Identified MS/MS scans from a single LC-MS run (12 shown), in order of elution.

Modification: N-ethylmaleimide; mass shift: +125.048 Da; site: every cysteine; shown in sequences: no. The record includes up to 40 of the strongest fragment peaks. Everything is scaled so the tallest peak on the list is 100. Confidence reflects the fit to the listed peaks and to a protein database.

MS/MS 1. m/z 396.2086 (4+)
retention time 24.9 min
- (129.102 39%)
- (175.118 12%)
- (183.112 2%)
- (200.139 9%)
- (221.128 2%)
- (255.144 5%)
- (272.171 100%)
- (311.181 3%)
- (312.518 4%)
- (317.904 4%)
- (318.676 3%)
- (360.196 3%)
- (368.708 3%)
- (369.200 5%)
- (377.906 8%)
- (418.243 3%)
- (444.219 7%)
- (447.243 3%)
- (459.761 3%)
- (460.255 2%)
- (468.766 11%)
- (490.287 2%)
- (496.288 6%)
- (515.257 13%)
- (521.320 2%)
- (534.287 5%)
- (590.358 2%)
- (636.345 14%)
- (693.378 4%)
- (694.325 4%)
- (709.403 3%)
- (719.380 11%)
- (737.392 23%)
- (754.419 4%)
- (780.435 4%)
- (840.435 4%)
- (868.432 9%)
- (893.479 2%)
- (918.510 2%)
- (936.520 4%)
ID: AKPGRPIDTMAGDPR [99%]
Annotated peaks: y1 +R = 175.118 | y2 +P = 272.171 | y4 +GD = 444.219 | y5 +A = 515.257 | b2 +AK = 200.139 | b8^2+ = 418.243 | b9 +T = 936.520 | b9^2+ = 468.766 | b10^2+ +M = 534.287 | y2-17 = 255.144 | b2-17 = 183.112 | b9-18 = 918.510 | b9-18^2+ = 459.761 | b9-17^2+ = 460.255 | PGR internal = 311.181 | PGRPI internal = 521.320 | PGRPID internal = 636.345

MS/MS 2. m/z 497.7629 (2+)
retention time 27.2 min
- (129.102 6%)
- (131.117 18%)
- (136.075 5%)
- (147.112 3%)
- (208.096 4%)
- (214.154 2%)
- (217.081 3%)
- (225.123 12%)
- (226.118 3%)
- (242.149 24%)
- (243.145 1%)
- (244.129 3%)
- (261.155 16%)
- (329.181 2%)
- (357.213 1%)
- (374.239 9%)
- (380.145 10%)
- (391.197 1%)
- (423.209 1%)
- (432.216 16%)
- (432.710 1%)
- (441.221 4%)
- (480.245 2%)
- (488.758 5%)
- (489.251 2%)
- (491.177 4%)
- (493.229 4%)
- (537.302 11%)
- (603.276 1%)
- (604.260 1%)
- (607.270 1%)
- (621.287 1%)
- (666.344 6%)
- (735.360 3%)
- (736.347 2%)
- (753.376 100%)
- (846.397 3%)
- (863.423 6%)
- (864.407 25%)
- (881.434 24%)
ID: IQSEYLNK [99%]
Annotated peaks: y1 +K = 147.112 | y2 +N = 261.155 | y3 +L = 374.239 | y4 +Y = 537.302 | y5 +E = 666.344 | y6 +S = 753.376 | y7 +Q = 881.434 | y7^2+ = 441.221 | b2 +IQ = 242.149 | b3 +S = 329.181 | b5 +EY = 621.287 | y1-18 = 129.102 | y2-18 = 243.145 | y2-17 = 244.129 | y3-17 = 357.213 | y6-18 = 735.360 | y6-17 = 736.347 | y7-18 = 863.423 | y7-17 = 864.407 | y7-18^2+ = 432.216 | y7-17^2+ = 432.710 | b2-17 = 225.123 | b5-18 = 603.276 | b5-17 = 604.260 | a2 = 214.154 | precursor-18^2+ = 488.758 | precursor-17^2+ = 489.251 | SE internal = 217.081 | SEY internal = 380.145 | YLN internal = 391.197 | SEYL internal = 493.229 | imm(Y) = 136.075

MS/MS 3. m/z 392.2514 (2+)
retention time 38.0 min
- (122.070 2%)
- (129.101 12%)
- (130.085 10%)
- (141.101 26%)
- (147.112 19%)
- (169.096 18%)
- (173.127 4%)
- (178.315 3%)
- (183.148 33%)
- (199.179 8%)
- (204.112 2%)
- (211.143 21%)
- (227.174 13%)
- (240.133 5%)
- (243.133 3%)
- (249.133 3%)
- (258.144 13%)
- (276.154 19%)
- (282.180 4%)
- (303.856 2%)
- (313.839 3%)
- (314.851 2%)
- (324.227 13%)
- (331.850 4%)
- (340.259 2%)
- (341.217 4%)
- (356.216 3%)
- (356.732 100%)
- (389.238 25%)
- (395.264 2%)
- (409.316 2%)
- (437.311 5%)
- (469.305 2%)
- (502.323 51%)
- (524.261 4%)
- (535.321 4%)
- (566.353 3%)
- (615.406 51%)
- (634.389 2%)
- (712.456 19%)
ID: APIIIEK [95%]
Annotated peaks: y1 +K = 147.112 | y2 +E = 276.154 | y3 +I = 389.238 | y4 +I = 502.323 | y5 +I = 615.406 | y6 +P = 712.456 | y6^2+ = 356.732 | b2 +AP = 169.096 | b3 +I = 282.180 | b4 +I = 395.264 | y1-18 = 129.101 | y1-17 = 130.085 | y2-18 = 258.144 | a2 = 141.101 | PI-28 internal = 183.148 | II-28 internal = 199.179 | PI internal = 211.143 | II internal = 227.174 | IE internal = 243.133 | PII internal = 324.227 | III internal = 340.259 | IIE internal = 356.216 | PIII internal = 437.311 | PIIIE internal = 566.353

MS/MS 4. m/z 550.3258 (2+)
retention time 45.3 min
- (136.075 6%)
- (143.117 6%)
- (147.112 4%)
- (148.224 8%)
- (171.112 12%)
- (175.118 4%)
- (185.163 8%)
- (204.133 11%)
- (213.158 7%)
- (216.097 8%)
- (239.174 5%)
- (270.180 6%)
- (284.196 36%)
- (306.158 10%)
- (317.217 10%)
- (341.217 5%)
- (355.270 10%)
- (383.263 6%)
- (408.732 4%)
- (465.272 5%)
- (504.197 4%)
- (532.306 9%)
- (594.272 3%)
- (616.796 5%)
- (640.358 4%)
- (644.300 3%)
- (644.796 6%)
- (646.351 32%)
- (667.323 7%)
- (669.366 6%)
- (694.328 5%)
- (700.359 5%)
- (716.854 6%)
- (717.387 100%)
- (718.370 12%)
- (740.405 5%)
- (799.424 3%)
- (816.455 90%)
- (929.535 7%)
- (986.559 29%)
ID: LGIVANSQLGK [99%]
Annotated peaks: y1 +K = 147.112 | y2 +G = 204.133 | y3 +L = 317.217 | y5 +SQ = 532.306 | y6 +N = 646.351 | y7 +A = 717.387 | y8 +V = 816.455 | y8^2+ = 408.732 | y9 +I = 929.535 | y9^2+ = 465.272 | y10 +G = 986.559 | b2 +LG = 171.112 | b3 +I = 284.196 | b4 +V = 383.263 | y7-17 = 700.359 | y8-17 = 799.424 | a2 = 143.117 | a4 = 355.270 | IV-28 internal = 185.163 | IV internal = 213.158 | SQ internal = 216.097 | GIV internal = 270.180 | GIVA internal = 341.217

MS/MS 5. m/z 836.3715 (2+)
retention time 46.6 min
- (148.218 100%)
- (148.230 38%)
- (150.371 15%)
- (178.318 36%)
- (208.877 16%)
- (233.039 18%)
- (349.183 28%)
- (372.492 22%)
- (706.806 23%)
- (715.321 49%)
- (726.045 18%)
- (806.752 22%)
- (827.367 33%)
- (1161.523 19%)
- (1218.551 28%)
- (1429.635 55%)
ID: QNPNGGCEAVLDSSR [90%]
Annotated peaks: y3 +SSR = 349.183 | y10 = 1161.523 | y11 +G = 1218.551 | y13 +PN = 1429.635 | y13^2+ = 715.321 | y13-17^2+ = 706.806 | precursor-18^2+ = 827.367

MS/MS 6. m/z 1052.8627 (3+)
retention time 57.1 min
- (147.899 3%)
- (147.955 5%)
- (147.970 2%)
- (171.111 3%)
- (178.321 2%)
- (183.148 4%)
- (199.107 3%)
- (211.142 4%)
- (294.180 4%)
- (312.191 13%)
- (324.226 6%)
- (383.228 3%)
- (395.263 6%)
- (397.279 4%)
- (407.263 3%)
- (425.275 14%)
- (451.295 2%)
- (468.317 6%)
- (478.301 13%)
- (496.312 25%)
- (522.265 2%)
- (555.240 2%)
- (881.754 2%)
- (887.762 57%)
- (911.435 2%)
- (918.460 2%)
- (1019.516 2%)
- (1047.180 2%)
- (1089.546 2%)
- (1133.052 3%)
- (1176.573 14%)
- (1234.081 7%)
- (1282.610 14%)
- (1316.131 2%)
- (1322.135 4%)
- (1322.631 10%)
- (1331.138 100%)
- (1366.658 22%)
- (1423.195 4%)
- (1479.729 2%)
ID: TPLLAPPDSSAPSSPTGSTATLSPSASRPSYR [90%]
Annotated peaks: y4 = 522.265 | y18^2+ = 918.460 | y22^2+ = 1089.546 | y23^2+ +S = 1133.052 | y24^2+ +S = 1176.573 | y25^2+ +D = 1234.081 | y26^2+ +P = 1282.610 | y27^2+ +P = 1331.138 | y28^2+ +A = 1366.658 | y29^2+ +L = 1423.195 | y30^2+ +L = 1479.729 | b2 +TP = 199.107 | b3 +L = 312.191 | b4 +L = 425.275 | b5 +A = 496.312 | y27-18^2+ = 1322.135 | y27-17^2+ = 1322.631 | b3-18 = 294.180 | b4-18 = 407.263 | b5-18 = 478.301 | a2 = 171.111 | a4 = 397.279 | a5 = 468.317 | precursor-17^3+ = 1047.180 | PL-28 internal = 183.148 | PL internal = 211.142 | PLL internal = 324.226 | PLLA internal = 395.263 | PPDSSA internal = 555.240

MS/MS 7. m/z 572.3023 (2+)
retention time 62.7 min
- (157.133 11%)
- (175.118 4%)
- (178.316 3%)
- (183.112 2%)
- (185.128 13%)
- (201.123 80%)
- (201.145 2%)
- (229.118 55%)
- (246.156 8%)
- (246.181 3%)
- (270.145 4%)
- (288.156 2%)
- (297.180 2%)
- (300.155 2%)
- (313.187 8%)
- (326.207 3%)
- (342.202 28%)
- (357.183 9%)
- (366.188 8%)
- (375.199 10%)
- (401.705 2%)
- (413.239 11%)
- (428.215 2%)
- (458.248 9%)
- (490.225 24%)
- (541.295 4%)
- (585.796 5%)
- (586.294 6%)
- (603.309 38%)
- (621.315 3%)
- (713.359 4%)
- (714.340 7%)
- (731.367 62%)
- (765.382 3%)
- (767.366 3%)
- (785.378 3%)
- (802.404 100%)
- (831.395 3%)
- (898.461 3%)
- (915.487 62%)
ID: DILAQIDEAR [99%]
Annotated peaks: y1 +R = 175.118 | y2 +A = 246.156 | y3 +E = 375.199 | y4 +D = 490.225 | y5 +I = 603.309 | y6 +Q = 731.367 | y6^2+ = 366.188 | y7 +A = 802.404 | y7^2+ = 401.705 | y8 +L = 915.487 | y8^2+ = 458.248 | b2 +DI = 229.118 | b3 +L = 342.202 | b4 +A = 413.239 | b5 +Q = 541.295 | y6-18 = 713.359 | y6-17 = 714.340 | y7-17 = 785.378 | a2 = 201.123 | LA-28 internal = 157.133 | LA internal = 185.128 | LAQ internal = 313.187 | AQID internal = 428.215

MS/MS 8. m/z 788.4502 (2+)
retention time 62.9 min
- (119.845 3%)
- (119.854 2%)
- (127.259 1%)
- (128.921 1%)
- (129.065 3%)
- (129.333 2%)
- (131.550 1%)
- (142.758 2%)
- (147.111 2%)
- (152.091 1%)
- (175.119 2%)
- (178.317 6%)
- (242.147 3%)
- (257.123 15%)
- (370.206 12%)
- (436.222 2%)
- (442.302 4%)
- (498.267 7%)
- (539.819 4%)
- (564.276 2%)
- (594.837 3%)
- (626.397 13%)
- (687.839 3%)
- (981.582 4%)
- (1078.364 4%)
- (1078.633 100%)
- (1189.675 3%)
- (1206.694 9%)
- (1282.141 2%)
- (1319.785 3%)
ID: GAQLQPGGQIPLQIR [99%]
Annotated peaks: y1 +R = 175.119 | y5 = 626.397 | y9 = 981.582 | y10 +P = 1078.633 | y10^2+ = 539.819 | y11 +Q = 1206.694 | y12 +L = 1319.785 | b2 +GA = 129.065 | b3 +Q = 257.123 | b4 +L = 370.206 | b5 +Q = 498.267 | y11-17 = 1189.675 | QL internal = 242.147

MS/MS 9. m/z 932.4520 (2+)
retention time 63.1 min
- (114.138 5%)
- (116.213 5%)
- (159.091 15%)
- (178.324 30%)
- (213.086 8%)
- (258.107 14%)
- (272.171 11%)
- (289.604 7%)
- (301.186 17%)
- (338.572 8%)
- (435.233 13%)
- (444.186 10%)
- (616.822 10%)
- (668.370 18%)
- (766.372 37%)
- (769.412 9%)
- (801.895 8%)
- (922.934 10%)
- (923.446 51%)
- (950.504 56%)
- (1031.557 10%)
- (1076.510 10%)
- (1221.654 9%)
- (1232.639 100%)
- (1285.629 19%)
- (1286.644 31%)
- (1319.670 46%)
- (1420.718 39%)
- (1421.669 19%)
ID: QEWTSPNAPAYLAPYR [90%]
Annotated peaks: y3 +PYR = 435.233 | y8 = 950.504 | y11 +PNA = 1232.639 | y11^2+ = 616.822 | y12 +S = 1319.670 | y13 +T = 1420.718 | b2 +QE = 258.107 | b3 +W = 444.186 | precursor-18^2+ = 923.446 | imm(W) = 159.091

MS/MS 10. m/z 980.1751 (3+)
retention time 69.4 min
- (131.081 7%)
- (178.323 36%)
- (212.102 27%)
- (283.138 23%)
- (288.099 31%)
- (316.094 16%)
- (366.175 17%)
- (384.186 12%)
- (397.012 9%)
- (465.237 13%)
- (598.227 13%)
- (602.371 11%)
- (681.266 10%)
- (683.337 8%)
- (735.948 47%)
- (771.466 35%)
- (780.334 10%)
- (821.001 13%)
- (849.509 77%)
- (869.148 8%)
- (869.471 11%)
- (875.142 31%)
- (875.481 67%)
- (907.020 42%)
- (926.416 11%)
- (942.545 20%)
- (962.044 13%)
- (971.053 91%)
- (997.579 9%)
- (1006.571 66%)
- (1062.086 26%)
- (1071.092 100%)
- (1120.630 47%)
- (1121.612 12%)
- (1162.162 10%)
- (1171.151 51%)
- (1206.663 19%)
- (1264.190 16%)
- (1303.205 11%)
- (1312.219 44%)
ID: SCPNATVEAGADGVAPVAPVPVAARPLGAR [90%]
Annotated peaks: y12^2+ = 602.371 | y15^2+ +PVA = 735.948 | y16^2+ +A = 771.466 | y17^2+ +V = 821.001 | y18^2+ +G = 849.509 | y19^2+ +D = 907.020 | y20^2+ +A = 942.545 | y21^2+ +G = 971.053 | y22^2+ +A = 1006.571 | y23^2+ +E = 1071.092 | y24^2+ +V = 1120.630 | y25^2+ +T = 1171.151 | y26^2+ +A = 1206.663 | y28^2+ +PN = 1312.219 | y28^3+ = 875.142 | b2 +SC = 316.094 | b5 +PNA = 598.227 | y21-18^2+ = 962.044 | y23-18^2+ = 1062.086 | y28-18^2+ = 1303.205 | b6-18 = 681.266 | b7-18 = 780.334 | a2 = 288.099 | PN internal = 212.102 | PNA internal = 283.138 | PNAT internal = 384.186 | y28^3+ 13C = 875.481

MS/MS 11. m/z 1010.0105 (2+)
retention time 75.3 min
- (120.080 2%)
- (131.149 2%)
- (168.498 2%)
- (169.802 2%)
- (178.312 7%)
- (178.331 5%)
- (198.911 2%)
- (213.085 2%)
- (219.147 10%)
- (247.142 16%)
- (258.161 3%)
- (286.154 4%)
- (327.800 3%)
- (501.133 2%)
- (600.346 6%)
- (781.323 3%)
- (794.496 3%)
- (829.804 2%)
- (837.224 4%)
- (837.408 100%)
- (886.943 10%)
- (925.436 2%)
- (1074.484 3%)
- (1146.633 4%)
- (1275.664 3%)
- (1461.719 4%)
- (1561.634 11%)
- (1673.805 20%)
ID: FVVPDGEEGYNLVAASPVR [90%]
Annotated peaks: y6 = 600.346 | y11 = 1146.633 | y12 +E = 1275.664 | y14 +GE = 1461.719 | y16 +PD = 1673.805 | y16^2+ = 837.408 | y17^2+ +V = 886.943 | b2 +FV = 247.142 | y8-18 = 794.496 | a2 = 219.147 | PD internal = 213.085 | imm(F) = 120.080

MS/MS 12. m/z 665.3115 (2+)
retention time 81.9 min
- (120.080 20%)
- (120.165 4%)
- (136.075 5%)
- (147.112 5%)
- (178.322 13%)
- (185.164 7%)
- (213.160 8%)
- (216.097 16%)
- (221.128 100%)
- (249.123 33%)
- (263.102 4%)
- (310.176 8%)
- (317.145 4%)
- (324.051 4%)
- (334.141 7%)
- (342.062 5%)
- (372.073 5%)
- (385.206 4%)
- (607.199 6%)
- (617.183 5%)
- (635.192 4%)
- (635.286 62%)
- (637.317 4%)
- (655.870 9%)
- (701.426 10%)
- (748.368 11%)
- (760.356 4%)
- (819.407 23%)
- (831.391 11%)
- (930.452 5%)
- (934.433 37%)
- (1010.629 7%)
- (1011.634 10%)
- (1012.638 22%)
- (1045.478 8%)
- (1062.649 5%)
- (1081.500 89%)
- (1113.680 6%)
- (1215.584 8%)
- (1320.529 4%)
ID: TFFDALPCYK [99%]
Annotated peaks: y1 +K = 147.112 | y2 +Y = 310.176 | y4 +PC = 635.286 | y5 +L = 748.368 | y6 +A = 819.407 | y7 +D = 934.433 | y8 +F = 1081.500 | b2 +TF = 249.123 | a2 = 221.128 | FD internal = 263.102 | FDA internal = 334.141 | imm(F) = 120.080 | imm(Y) = 136.075

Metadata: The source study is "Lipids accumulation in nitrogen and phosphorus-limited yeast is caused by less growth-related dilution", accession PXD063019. The study's record names Yarrowia lipolytica and Rhodotorula toruloides. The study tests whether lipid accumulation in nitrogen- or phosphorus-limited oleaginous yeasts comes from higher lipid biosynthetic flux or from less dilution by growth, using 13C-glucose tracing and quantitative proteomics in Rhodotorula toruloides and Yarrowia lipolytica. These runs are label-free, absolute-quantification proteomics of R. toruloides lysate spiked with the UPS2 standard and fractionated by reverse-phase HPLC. Conditions of this sample: strain: IFO0880; material: cells; method: label-free data-dependent acquisition, Orbitrap Fusion Lumos. Digestion: trypsin. MS2 fragmentation method: HCD.